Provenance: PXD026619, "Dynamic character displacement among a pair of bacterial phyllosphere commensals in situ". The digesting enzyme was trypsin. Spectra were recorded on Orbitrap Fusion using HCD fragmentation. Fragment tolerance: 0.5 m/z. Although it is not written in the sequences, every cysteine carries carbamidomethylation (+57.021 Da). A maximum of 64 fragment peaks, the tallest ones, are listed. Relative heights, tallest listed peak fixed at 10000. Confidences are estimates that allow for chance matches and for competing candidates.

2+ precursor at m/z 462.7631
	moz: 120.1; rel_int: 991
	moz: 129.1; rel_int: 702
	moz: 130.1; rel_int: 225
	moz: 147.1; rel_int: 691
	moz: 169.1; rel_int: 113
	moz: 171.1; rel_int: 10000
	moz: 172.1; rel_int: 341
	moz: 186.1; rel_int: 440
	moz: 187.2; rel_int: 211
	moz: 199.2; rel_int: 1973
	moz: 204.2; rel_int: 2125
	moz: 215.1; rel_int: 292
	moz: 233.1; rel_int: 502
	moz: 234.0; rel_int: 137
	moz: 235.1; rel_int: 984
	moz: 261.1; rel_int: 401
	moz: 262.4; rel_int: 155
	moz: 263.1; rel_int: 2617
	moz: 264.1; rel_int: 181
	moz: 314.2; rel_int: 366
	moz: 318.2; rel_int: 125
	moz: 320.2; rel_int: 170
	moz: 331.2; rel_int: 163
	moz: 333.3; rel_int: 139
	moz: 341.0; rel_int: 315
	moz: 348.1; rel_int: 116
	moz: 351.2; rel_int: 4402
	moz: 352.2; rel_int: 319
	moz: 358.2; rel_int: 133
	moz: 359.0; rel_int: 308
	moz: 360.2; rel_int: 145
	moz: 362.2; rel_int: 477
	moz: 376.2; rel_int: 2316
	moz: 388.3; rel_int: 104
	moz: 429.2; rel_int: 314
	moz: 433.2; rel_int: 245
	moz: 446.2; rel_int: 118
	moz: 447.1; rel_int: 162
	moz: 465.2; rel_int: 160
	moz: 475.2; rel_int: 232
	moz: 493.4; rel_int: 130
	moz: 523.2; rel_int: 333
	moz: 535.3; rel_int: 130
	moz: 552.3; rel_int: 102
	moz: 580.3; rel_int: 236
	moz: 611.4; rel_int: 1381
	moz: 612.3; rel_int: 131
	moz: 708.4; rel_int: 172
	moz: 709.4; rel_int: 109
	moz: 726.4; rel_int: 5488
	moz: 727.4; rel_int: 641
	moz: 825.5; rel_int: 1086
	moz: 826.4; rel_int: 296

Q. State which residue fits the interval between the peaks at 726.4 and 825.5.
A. The step is 99.1; valine (V) has residue mass 99.1 and matches it.

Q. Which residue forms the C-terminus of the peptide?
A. Lysine, written K.

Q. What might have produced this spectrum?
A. VVDFLFGK [99%]

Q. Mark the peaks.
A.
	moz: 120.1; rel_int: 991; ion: F immonium
	moz: 129.1; rel_int: 702; ion: y(1)-H2O+
	moz: 130.1; rel_int: 225; ion: ?
	moz: 147.1; rel_int: 691; ion: y(1)+
	moz: 169.1; rel_int: 113; ion: ?
	moz: 171.1; rel_int: 10000; ion: a(2)+
	moz: 172.1; rel_int: 341; ion: ?
	moz: 186.1; rel_int: 440; ion: y(2)-H2O+
	moz: 187.2; rel_int: 211; ion: ?
	moz: 199.2; rel_int: 1973; ion: b(2)+
	moz: 204.2; rel_int: 2125; ion: y(2)+
	moz: 215.1; rel_int: 292; ion: ?
	moz: 233.1; rel_int: 502; ion: ?
	moz: 234.0; rel_int: 137; ion: ?
	moz: 235.1; rel_int: 984; ion: ?
	moz: 261.1; rel_int: 401; ion: ?
	moz: 262.4; rel_int: 155; ion: ?
	moz: 263.1; rel_int: 2617; ion: ?
	moz: 264.1; rel_int: 181; ion: ?
	moz: 314.2; rel_int: 366; ion: b(3)+
	moz: 318.2; rel_int: 125; ion: ?
	moz: 320.2; rel_int: 170; ion: ?
	moz: 331.2; rel_int: 163; ion: ?
	moz: 333.3; rel_int: 139; ion: ?
	moz: 341.0; rel_int: 315; ion: ?
	moz: 348.1; rel_int: 116; ion: ?
	moz: 351.2; rel_int: 4402; ion: y(3)+
	moz: 352.2; rel_int: 319; ion: y(3)+ isotope
	moz: 358.2; rel_int: 133; ion: ?
	moz: 359.0; rel_int: 308; ion: ?
	moz: 360.2; rel_int: 145; ion: ?
	moz: 362.2; rel_int: 477; ion: ?
	moz: 376.2; rel_int: 2316; ion: ?
	moz: 388.3; rel_int: 104; ion: ?
	moz: 429.2; rel_int: 314; ion: ?
	moz: 433.2; rel_int: 245; ion: a(4)+
	moz: 446.2; rel_int: 118; ion: ?
	moz: 447.1; rel_int: 162; ion: ?
	moz: 465.2; rel_int: 160; ion: ?
	moz: 475.2; rel_int: 232; ion: ?
	moz: 493.4; rel_int: 130; ion: ?
	moz: 523.2; rel_int: 333; ion: ?
	moz: 535.3; rel_int: 130; ion: ?
	moz: 552.3; rel_int: 102; ion: ?
	moz: 580.3; rel_int: 236; ion: ?
	moz: 611.4; rel_int: 1381; ion: y(5)+
	moz: 612.3; rel_int: 131; ion: y(5)+ isotope
	moz: 708.4; rel_int: 172; ion: ?
	moz: 709.4; rel_int: 109; ion: ?
	moz: 726.4; rel_int: 5488; ion: y(6)+
	moz: 727.4; rel_int: 641; ion: y(6)+ isotope
	moz: 825.5; rel_int: 1086; ion: y(7)+
	moz: 826.4; rel_int: 296; ion: y(7)+ isotope